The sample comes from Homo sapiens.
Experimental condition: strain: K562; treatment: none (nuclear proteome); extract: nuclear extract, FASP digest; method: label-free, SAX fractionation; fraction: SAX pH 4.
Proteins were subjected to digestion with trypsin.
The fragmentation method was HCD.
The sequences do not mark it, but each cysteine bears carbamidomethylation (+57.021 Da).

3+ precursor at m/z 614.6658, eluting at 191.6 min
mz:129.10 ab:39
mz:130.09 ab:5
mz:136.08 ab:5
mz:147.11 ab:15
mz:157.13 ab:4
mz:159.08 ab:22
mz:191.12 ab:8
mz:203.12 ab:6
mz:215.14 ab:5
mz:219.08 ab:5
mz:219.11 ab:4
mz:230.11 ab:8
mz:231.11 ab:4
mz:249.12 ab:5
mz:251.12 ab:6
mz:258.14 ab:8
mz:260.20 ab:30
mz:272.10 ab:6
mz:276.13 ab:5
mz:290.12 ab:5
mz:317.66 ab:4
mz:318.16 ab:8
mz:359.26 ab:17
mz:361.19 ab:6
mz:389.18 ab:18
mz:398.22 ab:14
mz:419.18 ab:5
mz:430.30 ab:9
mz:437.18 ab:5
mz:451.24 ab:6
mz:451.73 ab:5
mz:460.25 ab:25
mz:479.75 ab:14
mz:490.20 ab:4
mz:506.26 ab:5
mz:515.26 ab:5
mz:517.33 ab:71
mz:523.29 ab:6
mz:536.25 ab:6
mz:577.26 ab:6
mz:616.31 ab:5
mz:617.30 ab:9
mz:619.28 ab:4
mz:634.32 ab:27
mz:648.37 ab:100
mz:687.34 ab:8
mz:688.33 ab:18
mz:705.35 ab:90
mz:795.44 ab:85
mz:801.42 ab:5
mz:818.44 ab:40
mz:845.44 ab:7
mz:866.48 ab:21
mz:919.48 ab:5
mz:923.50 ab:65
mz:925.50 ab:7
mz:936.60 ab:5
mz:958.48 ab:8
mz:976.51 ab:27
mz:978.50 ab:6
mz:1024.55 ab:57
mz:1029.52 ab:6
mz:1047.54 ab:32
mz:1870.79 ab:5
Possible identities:
#1 KTFEQALTGAFMSAVIK (0.99)
Mods: none | Theoretical neutral mass: 1840.9757 Da | Precursor mass error: -0.1 ppm | Share of listed intensity explained: 88% | Backbone bonds with an ion: 13 of 16 | Source protein: Transformation/transcription domain-associated protein (TRRAP, Q9Y4A5) | Organism: Homo sapiens | Observed mass: 1840.976 Da | Stretches of unproven order: K1-E4
Annotated peaks:
147.11,y1
260.20,y2
359.26,y3
430.30,y4
517.33,y5
648.37,y6
795.44,y7
398.22,y7(2+)
866.48,y8
923.50,y9
1024.55,y10
506.26,b4
634.32,b5
317.66,b5(2+)
705.35,b6
818.44,b7
919.48,b8
460.25,b8(2+)
976.51,b9
1047.54,b10
129.10,y1-H2O
130.09,y1-NH3
616.31,b5-H2O
687.34,b6-H2O
688.33,b6-NH3
451.24,b8-H2O(2+)
451.73,b8-NH3(2+)
479.75,b9-H2O(2+)
159.08,TG internal
191.12,AF-CO internal
215.14,LT internal
219.08,MS internal
219.11,AF internal
230.11,TGA internal
231.11,TF-H2O internal
249.12,TF internal
258.14,SAV internal
272.10,MSA-H2O internal
276.13,GAF internal
290.12,MSA internal
389.18,MSAV internal
437.18,AFMS internal